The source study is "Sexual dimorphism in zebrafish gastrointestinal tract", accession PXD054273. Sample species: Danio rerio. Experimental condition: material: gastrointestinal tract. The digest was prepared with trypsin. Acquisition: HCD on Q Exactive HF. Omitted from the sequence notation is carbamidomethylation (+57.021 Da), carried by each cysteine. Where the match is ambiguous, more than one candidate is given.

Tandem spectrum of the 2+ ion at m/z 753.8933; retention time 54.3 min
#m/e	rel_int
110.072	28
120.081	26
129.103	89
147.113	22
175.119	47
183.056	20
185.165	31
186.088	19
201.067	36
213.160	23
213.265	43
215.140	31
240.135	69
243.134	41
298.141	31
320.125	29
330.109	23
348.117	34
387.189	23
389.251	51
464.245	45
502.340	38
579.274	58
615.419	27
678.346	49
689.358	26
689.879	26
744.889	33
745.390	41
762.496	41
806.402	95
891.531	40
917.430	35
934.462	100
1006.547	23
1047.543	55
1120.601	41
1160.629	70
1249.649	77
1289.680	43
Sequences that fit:
1. EKENDEFLITLR: 99%
Modified residues: none; Precursor error: -0.3 ppm; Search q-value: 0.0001; Taxon: Danio rerio; Precursor neutral mass: 1505.772 Da
Peak assignments: 120.081 F immonium, 175.119 y1, 240.135 b2-18, 387.189 b3, 389.251 y3, 502.340 y4, 615.419 y5, 744.889 precursor-18^2, 745.390 precursor-17^2, 762.496 y6, 891.531 y7, 1006.547 y8, 1120.601 y9, 1249.649 y10